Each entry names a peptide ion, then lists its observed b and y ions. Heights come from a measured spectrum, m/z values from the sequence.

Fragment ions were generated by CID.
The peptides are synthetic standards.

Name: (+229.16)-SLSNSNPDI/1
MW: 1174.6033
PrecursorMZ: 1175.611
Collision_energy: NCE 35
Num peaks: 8
430.286 5 b(2)+
517.318 7 b(3)+
631.361 13 b(4)+
718.393 19 b(5)+
746.332 1 y(7)+
832.436 100 b(6)+
929.489 9 b(7)+
1044.516 88 b(8)+

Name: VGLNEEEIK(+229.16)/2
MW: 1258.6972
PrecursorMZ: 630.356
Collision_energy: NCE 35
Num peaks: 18
270.181 3 b(3)+
374.226 1 y(4)++
376.276 100 y(1)+
384.224 6 b(4)+
438.747 1 y(5)++
489.360 56 y(2)+
495.769 14 y(6)++
513.267 13 b(5)+
552.311 15 y(7)++
580.822 9 y(8)++
618.402 50 y(3)+
642.309 6 b(6)+
747.445 57 y(4)+
771.352 15 b(7)+
876.488 19 y(5)+
884.436 22 b(8)+
990.531 12 y(6)+
1103.615 18 y(7)+

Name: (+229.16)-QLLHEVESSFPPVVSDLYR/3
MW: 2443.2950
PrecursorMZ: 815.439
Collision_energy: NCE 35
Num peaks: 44
361.232 2 b(4)++
376.701 22 y(6)++
426.235 13 y(7)++
451.266 4 y(3)+
471.313 4 b(2)+
474.761 5 y(8)++
475.287 17 b(6)++
523.287 63 y(9)++
539.808 35 b(7)++
566.293 3 y(4)+
583.324 23 b(8)++
584.397 10 b(3)+
596.822 7 y(10)++
626.840 14 b(9)++
640.338 4 y(11)++
653.325 6 y(5)+
683.854 5 y(12)++
700.375 19 b(10)++
721.456 20 b(4)+
748.901 6 b(11)++
752.394 11 y(6)+
797.909 26 y(14)++
846.962 4 b(13)++
850.498 6 b(5)+
851.462 7 y(7)+
862.430 5 y(15)++
896.496 9 b(14)++
930.960 5 y(16)++
940.012 9 b(15)++
948.515 18 y(8)+
949.567 10 b(6)+
987.502 3 y(17)++
997.525 4 b(16)++
1044.044 3 y(18)++
1045.568 100 y(9)+
1078.609 2 b(7)+
1135.599 2 b(18)++
1165.641 1 b(8)+
1192.636 11 y(10)+
1252.673 3 b(9)+
1279.668 2 y(11)+
1366.700 4 y(12)+
1399.742 16 b(10)+
1495.743 2 y(13)+